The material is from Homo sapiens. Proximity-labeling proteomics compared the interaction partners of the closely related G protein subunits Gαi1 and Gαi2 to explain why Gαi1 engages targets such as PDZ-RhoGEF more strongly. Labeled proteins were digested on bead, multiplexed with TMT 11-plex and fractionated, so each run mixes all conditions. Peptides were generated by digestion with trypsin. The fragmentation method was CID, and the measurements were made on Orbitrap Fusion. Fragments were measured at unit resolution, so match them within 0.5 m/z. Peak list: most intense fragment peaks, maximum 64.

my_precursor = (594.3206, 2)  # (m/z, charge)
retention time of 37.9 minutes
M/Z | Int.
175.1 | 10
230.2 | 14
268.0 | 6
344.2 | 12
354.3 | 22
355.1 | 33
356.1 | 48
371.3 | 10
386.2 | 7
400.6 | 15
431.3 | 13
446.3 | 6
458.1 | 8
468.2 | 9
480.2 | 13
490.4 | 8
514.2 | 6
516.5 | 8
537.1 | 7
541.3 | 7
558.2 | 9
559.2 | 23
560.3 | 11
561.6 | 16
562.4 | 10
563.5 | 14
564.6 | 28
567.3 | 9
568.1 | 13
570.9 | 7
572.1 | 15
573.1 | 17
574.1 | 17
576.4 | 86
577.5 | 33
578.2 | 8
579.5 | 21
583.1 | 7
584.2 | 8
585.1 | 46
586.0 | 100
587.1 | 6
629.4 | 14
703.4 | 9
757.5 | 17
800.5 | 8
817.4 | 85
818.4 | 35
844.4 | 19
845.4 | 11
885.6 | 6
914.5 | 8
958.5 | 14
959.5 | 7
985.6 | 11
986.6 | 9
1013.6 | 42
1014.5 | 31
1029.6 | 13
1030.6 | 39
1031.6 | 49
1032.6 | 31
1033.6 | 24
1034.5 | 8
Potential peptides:
- [+229.1629]-NSQGSNPVR - 99%
Molecular formula: C45[13C]4H83N16[15N]O17; Theoretical neutral mass: 1186.6257 Da; Bonds covered: 7 of 8; Taxon: Homo sapiens; Measured neutral mass: 1186.627 Da
Annotation: 175.1: y1 +R, 371.3: y3 +PV, 629.4: y6 +GSN, 757.5: y7 +Q, 844.4: y8 +S, 344.2: b1 +[+229.1629]-N, 431.3: b2 +S, 559.2: b3 +Q, 703.4: b5 +GS, 817.4: b6 +N, 914.5: b7 +P, 1013.6: b8 +V, 354.3: y3-NH3, 468.2: y4-NH3, 541.3: b3-H2O, 800.5: b6-NH3, 585.1: precursor-H2O^2, 560.3: b3 13C, 818.4: b6 13C, 845.4: y8 13C, 1014.5: b8 13C